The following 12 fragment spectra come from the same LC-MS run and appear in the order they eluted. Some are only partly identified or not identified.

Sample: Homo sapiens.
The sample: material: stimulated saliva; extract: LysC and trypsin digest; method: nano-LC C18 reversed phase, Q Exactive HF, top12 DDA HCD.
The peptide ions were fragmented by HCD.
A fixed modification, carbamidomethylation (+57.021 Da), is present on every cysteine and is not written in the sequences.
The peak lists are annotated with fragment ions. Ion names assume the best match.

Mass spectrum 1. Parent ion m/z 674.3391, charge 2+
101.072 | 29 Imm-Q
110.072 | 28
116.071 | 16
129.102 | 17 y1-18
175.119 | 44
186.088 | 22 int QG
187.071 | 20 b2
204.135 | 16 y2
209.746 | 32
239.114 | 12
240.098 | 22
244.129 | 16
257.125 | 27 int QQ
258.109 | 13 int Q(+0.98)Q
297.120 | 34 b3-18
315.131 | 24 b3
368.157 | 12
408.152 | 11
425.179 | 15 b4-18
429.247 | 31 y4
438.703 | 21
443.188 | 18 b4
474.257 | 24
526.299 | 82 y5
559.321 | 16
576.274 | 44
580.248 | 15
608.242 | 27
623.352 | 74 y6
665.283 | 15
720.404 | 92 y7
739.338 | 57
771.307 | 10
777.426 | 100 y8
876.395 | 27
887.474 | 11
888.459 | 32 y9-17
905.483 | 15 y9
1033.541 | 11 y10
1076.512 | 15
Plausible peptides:
- GQ(+0.98)QQQGPPPPQGK | likely
- GQQ(+0.98)QQGPPPPQGK | long shot
The fragments leave the site open.
Taxon: Homo sapiens; Precursor neutral mass: 1346.664 Da

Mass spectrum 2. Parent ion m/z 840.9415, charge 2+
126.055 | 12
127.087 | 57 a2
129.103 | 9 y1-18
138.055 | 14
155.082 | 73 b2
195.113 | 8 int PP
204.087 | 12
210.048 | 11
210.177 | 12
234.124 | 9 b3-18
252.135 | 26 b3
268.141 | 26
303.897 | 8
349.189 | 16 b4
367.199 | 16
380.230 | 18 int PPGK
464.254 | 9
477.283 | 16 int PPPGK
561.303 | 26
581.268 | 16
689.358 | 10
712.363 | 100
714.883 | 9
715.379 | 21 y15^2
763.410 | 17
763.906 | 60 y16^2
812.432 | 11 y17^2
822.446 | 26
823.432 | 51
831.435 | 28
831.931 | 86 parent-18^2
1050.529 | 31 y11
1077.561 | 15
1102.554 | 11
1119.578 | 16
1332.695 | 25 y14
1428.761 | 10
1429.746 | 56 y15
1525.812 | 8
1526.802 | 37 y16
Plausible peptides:
- GPPPPGKPQ(+0.98)GPPPQGGSK | toss-up
- GPPPPGKPQGPPPQ(+0.98)GGSK | long shot
The fragments leave the site open.
Taxon: Homo sapiens; Precursor neutral mass: 1679.868 Da

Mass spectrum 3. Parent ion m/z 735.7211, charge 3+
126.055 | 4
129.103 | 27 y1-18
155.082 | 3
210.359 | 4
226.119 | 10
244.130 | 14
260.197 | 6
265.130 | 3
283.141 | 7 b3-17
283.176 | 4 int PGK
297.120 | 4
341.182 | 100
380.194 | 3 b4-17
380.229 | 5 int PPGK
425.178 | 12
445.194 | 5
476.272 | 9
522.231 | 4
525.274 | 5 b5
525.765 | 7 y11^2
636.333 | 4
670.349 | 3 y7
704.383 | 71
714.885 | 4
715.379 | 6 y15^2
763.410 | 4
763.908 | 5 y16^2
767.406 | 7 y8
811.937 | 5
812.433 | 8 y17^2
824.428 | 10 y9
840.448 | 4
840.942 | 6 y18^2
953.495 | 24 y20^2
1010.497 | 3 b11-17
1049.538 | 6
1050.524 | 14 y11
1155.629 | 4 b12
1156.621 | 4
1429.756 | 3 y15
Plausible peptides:
- GNKPQGPPPPGKPQ(+0.98)GPPPQGGSK | very likely
Mods: deamidation on Q14; Taxon: Homo sapiens; Precursor neutral mass: 2204.141 Da

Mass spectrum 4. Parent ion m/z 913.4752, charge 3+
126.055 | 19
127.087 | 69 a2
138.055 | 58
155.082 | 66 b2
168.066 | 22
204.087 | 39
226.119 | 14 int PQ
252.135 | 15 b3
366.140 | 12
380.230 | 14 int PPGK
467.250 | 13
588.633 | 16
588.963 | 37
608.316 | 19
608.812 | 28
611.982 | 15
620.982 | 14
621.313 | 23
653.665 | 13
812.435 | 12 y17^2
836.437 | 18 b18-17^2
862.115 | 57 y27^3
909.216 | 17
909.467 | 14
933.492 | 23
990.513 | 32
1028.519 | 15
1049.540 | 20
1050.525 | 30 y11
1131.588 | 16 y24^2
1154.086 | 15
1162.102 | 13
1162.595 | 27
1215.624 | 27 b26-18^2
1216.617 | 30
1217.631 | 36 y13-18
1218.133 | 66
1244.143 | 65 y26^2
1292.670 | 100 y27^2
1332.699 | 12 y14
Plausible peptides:
- GPPPQGGNKPQGPPPPGKPQ(+0.98)GPPPQGGSK | toss-up
- GPPPQGGNKPQGPPPPGKPQGPPPQ(+0.98)GGSK | long shot
The fragments leave the site open.
Precursor neutral mass: 2737.404 Da

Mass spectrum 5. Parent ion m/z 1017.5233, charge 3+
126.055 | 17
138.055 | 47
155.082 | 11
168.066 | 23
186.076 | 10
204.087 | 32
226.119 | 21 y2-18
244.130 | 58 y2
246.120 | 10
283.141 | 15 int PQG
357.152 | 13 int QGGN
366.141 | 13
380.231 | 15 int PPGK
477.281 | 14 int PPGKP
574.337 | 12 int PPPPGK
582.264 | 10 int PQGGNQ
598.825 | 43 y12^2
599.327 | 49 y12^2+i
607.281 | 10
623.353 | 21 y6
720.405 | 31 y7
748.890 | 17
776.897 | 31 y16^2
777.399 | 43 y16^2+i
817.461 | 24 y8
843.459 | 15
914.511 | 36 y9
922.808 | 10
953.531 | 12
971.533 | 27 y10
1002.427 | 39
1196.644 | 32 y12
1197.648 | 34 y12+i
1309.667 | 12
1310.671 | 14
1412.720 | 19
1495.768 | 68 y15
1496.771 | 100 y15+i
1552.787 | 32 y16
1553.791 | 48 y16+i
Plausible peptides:
- SSRSPPGKPQGPPPQGGNQPQGPPPPPGKPQ | very likely
Mods: none; Taxon: Homo sapiens; Precursor neutral mass: 3049.548 Da

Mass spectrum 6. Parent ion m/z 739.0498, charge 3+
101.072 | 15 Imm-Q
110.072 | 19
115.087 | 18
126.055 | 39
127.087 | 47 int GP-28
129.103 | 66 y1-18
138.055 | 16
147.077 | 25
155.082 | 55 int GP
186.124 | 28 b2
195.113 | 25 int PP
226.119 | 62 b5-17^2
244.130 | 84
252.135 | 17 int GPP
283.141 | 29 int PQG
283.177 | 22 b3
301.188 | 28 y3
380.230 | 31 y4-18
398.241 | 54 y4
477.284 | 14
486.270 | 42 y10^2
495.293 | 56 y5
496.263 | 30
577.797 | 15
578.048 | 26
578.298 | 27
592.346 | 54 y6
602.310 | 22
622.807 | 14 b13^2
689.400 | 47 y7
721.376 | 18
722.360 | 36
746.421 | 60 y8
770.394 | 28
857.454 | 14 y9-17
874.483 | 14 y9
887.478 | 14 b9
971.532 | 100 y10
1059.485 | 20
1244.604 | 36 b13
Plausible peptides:
- GKPQGPPPQGGNQ(+0.98)PQGPPPPPGK | toss-up
- GKPQGPPPQGGN(+0.98)QPQGPPPPPGK | long shot
The fragments leave the site open.
Precursor neutral mass: 2214.128 Da

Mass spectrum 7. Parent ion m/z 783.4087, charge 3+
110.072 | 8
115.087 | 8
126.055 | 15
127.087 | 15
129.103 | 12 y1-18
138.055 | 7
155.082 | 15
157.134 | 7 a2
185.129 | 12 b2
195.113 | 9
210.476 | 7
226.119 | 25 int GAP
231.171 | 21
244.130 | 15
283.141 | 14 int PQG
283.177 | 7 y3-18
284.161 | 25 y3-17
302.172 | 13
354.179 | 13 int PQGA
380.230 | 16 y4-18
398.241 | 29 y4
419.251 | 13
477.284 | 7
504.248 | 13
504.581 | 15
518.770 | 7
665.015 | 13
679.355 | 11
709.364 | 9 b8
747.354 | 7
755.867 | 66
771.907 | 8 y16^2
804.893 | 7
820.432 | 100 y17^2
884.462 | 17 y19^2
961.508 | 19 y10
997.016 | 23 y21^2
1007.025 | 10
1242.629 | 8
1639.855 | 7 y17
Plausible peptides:
- IAGNPQGAPPQGGNKPQGPPSPPGK | very likely
Mods: none; Taxon: Homo sapiens; Precursor neutral mass: 2347.204 Da

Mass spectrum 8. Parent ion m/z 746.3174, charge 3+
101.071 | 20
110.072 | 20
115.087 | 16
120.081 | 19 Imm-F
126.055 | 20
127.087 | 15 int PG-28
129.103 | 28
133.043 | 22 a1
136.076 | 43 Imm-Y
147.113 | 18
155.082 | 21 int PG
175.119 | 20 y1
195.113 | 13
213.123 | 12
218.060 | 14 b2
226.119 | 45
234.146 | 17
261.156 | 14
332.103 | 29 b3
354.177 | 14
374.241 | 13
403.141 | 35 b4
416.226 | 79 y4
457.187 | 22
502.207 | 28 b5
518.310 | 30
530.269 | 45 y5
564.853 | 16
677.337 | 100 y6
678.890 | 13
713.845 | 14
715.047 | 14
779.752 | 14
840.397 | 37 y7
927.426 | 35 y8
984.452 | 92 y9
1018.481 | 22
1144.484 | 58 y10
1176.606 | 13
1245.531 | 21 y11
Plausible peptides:
- CGNAVSAGTSSTCGSYFNPGSR | near certain
Mods: only the fixed ones; Precursor neutral mass: 2235.930 Da

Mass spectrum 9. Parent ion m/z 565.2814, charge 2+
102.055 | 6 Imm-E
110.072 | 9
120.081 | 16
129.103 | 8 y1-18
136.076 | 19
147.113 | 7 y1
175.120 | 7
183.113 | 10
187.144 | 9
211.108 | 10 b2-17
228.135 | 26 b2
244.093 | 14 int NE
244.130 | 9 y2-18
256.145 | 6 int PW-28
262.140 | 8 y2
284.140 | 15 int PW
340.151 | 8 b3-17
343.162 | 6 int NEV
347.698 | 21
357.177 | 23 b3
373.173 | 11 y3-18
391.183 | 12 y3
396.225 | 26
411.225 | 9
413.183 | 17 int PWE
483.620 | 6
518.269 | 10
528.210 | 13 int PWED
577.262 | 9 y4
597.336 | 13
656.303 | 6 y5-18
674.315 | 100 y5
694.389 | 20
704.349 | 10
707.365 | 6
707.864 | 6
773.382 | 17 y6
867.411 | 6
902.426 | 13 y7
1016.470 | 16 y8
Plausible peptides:
- INEVPWEDK | near certain
Mods: none; Taxon: Homo sapiens; Precursor neutral mass: 1128.548 Da

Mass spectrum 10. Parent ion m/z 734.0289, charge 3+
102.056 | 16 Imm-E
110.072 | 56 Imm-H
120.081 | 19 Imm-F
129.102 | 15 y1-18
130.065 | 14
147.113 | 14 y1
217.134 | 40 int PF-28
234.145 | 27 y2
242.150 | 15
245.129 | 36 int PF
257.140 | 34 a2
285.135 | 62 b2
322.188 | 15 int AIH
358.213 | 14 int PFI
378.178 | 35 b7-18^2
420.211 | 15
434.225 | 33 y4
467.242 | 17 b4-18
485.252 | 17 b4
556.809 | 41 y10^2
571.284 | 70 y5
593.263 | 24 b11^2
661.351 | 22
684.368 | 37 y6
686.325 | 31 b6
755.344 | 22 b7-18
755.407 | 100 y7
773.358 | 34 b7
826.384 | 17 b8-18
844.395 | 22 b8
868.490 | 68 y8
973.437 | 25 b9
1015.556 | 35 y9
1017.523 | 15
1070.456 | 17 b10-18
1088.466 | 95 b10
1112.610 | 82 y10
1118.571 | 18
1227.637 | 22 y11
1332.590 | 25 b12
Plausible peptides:
- HFSISNSAEDPFIAIHAESK | near certain
Mods: none; Precursor neutral mass: 2199.065 Da

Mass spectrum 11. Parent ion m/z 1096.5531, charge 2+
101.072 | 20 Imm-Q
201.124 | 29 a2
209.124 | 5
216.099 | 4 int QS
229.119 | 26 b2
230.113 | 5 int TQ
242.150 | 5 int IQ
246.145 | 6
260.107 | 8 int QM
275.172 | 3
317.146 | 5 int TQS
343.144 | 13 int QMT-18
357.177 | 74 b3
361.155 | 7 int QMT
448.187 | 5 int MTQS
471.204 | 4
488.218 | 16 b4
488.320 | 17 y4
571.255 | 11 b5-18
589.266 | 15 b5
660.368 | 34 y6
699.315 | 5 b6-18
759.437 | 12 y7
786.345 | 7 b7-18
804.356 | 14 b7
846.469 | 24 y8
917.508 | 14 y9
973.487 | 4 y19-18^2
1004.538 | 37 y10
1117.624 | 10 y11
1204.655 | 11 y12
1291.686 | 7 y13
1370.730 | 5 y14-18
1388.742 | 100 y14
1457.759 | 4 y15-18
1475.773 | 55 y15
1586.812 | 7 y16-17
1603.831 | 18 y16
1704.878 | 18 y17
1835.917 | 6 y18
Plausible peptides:
- DIQMTQSPSSLSASVGDRVTI | near certain
Mods: none; Precursor neutral mass: 2191.092 Da

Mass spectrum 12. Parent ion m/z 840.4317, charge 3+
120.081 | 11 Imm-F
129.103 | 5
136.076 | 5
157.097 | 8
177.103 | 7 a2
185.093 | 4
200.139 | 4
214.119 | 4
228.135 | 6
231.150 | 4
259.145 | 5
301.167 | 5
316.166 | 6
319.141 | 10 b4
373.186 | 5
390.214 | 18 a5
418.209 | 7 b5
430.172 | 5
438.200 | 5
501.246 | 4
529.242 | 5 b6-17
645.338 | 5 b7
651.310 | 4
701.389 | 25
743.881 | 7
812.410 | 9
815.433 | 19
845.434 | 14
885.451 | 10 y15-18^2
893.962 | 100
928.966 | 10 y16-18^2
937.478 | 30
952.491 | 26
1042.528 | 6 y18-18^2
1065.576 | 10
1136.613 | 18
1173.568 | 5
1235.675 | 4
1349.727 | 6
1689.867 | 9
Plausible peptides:
- GFGGVQVSPPNENVAIHNPFRPW | toss-up
Precursor neutral mass: 2518.273 Da